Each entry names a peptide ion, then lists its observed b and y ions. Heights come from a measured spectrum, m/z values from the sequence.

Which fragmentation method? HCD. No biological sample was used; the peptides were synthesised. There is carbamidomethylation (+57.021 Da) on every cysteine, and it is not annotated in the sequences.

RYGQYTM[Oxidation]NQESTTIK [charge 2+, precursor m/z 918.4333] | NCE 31
(147.113 : 100) = y1,
(260.197 : 100) = y2,
(361.245 : 67) = y3,
(462.292 : 33) = y4,
(549.324 : 67) = y5,
(644.275 : 67) = b10^2+,
(668.315 : 33) = b5,
(687.791 : 33) = b11^2+,
(916.398 : 33) = b7,
(1158.500 : 33) = b9,
(1287.542 : 67) = b10

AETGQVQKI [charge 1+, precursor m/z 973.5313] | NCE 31
(201.087 : 11) = b2,
(260.197 : 38) = y2,
(302.135 : 25) = b3,
(388.255 : 63) = y3,
(487.215 : 77) = b5,
(487.324 : 34) = y4,
(586.283 : 100) = b6,
(672.404 : 20) = y6,
(714.342 : 35) = b7,
(773.452 : 38) = y7,
(842.437 : 16) = b8

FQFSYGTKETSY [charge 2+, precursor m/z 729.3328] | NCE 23
(182.081 : 13) = y1,
(269.113 : 25) = y2,
(276.134 : 100) = b2,
(370.161 : 5) = y3,
(423.203 : 21) = b3,
(474.719 : 1) = y8^2+,
(499.203 : 1) = y4,
(510.235 : 9) = b4,
(544.756 : 2) = b9^2+,
(591.769 : 4) = y10^2+,
(595.280 : 6) = b10^2+,
(627.298 : 11) = y5,
(638.796 : 9) = b11^2+,
(655.799 : 5) = y11^2+,
(673.298 : 5) = b5,
(728.346 : 8) = y6,
(730.320 : 2) = b6,
(785.368 : 41) = y7,
(831.367 : 3) = b7,
(948.431 : 28) = y8,
(959.462 : 2) = b8,
(1035.463 : 43) = y9,
(1088.505 : 7) = b9,
(1182.531 : 96) = y10,
(1189.552 : 17) = b10,
(1276.584 : 6) = b11

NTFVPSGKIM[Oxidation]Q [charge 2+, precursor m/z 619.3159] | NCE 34
(147.076 : 45) = y1,
(216.098 : 60) = b2,
(294.112 : 9) = y2,
(363.166 : 60) = b3,
(388.702 : 16) = y7^2+,
(407.196 : 7) = y3,
(416.222 : 2) = b8^2+,
(462.235 : 5) = b4,
(535.291 : 4) = y4,
(546.281 : 2) = b10^2+,
(592.312 : 9) = y5,
(679.344 : 9) = y6,
(776.397 : 100) = y7,
(875.466 : 10) = y8,
(1022.534 : 3) = y9,
(1091.555 : 3) = b10

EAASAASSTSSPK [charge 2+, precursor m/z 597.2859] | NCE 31
(147.113 : 3) = y1,
(201.087 : 31) = b2,
(244.166 : 20) = y2,
(272.124 : 13) = b3,
(331.198 : 10) = y3,
(359.156 : 5) = b4,
(418.230 : 6) = y4,
(430.193 : 5) = b5,
(461.727 : 4) = y10^2+,
(519.277 : 8) = y5,
(606.309 : 19) = y6,
(693.341 : 65) = y7,
(764.378 : 100) = y8,
(835.416 : 56) = y9,
(922.448 : 63) = y10,
(993.485 : 36) = y11